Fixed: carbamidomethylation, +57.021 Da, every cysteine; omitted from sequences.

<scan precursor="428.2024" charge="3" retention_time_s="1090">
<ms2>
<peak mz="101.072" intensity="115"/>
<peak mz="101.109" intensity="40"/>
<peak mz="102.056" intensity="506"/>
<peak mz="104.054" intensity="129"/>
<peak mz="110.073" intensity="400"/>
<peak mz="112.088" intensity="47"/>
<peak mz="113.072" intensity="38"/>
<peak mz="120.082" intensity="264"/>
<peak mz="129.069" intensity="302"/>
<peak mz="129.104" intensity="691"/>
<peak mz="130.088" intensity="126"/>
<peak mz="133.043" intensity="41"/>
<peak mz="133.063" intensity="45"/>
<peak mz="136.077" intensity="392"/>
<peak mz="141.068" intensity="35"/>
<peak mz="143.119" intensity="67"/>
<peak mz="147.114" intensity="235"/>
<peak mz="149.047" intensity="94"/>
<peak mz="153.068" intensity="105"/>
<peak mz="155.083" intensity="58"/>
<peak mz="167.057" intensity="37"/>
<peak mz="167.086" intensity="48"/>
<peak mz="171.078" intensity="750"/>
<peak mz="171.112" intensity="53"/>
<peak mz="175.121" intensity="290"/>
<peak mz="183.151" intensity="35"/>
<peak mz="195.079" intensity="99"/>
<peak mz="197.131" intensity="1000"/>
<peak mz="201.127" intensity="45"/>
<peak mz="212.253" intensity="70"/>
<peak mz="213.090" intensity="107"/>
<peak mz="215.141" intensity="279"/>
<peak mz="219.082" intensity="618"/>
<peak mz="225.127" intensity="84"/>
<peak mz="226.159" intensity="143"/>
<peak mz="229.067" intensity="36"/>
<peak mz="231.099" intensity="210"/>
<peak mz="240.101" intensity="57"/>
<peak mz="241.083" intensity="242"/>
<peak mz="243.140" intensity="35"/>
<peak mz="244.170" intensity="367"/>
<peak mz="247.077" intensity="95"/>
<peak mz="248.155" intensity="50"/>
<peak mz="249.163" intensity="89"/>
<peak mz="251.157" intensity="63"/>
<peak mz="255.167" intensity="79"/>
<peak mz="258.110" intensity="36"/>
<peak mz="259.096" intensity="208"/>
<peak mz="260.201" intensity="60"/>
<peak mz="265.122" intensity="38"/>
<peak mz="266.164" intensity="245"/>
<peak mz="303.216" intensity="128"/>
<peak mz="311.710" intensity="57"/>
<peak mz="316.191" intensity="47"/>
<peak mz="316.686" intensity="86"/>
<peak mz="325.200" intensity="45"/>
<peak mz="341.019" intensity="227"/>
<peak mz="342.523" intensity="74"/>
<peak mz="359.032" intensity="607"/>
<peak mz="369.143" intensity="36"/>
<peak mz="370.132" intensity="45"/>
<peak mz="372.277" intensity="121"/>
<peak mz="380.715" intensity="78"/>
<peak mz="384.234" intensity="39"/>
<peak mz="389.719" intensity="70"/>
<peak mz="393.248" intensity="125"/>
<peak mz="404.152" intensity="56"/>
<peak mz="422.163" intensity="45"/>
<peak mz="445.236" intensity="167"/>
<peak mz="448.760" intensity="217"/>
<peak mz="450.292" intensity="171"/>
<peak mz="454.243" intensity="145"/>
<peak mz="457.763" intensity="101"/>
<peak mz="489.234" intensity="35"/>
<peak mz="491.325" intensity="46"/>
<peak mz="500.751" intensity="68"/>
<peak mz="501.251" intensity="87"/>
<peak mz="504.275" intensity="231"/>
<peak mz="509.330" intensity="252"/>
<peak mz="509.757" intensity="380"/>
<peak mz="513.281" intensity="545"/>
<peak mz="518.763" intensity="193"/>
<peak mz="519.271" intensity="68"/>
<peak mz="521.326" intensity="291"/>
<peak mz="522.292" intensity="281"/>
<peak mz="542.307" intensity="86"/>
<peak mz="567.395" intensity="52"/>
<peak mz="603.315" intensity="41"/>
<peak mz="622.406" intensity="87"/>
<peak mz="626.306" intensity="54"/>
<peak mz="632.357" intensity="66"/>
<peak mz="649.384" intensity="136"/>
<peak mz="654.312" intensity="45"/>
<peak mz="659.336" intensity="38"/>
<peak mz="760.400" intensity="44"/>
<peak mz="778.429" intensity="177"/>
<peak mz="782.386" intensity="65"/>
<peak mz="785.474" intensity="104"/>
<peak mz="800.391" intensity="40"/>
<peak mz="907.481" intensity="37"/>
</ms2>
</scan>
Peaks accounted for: 175.121 is y1, 303.216 is y2, 450.292 is y3, 521.326 is y4, 649.384 is y5, 325.200 is y5++, 778.429 is y6, 389.719 is y6++, 907.481 is y7, 454.243 is y7++, 518.763 is y8++, 247.077 is b2, 632.357 is y5-NH3, 316.686 is y5-NH3++, 380.715 is y6-H2O++, 445.236 is y7-H2O++, 509.757 is y8-H2O++, 229.067 is b2-H2O, 219.082 is a2, 101.072 is Q immonium, 101.109 is K immonium, 102.056 is E immonium, 104.054 is M immonium, 112.088 is R-NH3 immonium, 120.082 is F immonium
Peptide call: DMEEEQAFKR
Chance of being right: 0.99
Modified residues: none
Elemental formula: C53H83N15O20S
Calculated mass: 1281.5660 Da
Precursor mass error: +15.1 ppm
Matched intensity: 28%
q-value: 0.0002
From protein: Heterogeneous nuclear ribonucleoprotein K (HNRNPK, P61978)
Protein positions: 26-35
Organism: Homo sapiens

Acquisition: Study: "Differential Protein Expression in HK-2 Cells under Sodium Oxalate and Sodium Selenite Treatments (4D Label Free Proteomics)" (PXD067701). This one is from Homo sapiens. Conditions of this sample: strain: HK-2; material: cells; treatment: sodium oxalate. Proteolytic enzyme: trypsin. Setup: Q Exactive, HCD.